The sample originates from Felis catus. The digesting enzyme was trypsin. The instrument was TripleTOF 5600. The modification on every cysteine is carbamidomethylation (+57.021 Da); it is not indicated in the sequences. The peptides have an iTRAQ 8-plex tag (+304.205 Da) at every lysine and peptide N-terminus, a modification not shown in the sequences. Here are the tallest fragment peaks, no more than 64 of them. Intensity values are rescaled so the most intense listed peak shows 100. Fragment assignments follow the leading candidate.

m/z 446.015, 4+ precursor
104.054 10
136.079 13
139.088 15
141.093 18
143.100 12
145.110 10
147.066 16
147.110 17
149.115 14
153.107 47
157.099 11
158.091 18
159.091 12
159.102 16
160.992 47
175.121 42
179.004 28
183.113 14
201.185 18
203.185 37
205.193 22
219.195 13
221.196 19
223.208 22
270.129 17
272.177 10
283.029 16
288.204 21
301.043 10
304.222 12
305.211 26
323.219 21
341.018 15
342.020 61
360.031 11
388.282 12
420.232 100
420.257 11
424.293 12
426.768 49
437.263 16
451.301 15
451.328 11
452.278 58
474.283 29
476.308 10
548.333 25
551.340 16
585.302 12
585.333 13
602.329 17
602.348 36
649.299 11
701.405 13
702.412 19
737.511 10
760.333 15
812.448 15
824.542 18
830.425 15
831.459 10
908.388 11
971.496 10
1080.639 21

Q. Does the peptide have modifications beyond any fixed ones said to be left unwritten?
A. No modification to report.

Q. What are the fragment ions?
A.
ion	m/z
y1	175.121
y2	288.204
y3	474.283
y4	602.348
y5	701.405
b1	420.232
b2^2+	426.768
b3^2+	476.308
b4	1080.639
y1-NH3	158.091
y6-H2O	812.448
a2	824.542
immonium W	159.091
intact tag	305.211

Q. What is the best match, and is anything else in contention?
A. DKVEVQWLR - firm, 99%

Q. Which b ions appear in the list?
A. b1, b2, b3 and b4.

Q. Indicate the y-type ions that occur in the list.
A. y1, y2, y3, y4 and y5.